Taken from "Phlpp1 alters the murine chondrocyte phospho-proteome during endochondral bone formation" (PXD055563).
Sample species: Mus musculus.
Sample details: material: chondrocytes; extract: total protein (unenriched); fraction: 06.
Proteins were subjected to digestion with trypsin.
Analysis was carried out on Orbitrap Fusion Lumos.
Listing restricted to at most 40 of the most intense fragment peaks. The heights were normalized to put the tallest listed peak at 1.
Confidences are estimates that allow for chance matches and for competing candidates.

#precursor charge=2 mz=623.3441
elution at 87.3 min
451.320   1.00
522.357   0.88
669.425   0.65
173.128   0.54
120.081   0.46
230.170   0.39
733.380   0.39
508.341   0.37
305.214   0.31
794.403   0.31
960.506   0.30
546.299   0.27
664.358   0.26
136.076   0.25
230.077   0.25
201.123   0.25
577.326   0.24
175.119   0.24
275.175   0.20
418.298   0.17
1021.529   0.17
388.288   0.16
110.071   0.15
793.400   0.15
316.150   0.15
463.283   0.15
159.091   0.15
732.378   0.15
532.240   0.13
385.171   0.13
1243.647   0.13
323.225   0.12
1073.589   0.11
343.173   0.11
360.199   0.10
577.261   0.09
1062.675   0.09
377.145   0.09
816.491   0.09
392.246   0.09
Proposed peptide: SLDNFFAK(tmtpro)
Posterior probability: 99%
Other candidates: none in contention
Modifications: a TMTpro tag on K8
Calculated mass: 1244.6726 Da
Intensity explained: 47%
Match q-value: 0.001
Protein: Protein CDV3 (Cdv3, Q4VAA2)
Organism: Mus musculus
Observed mass: 1244.674 Da
Order taken from the database: S1-L2
Explained peaks:
immonium F	120.081
a2	173.128
b2	201.123
internal DN	230.077
intact tag	305.214
b3	316.150
internal DNF	377.145
y1	451.320
y2	522.357
b5	577.261
y3	669.425
y4	816.491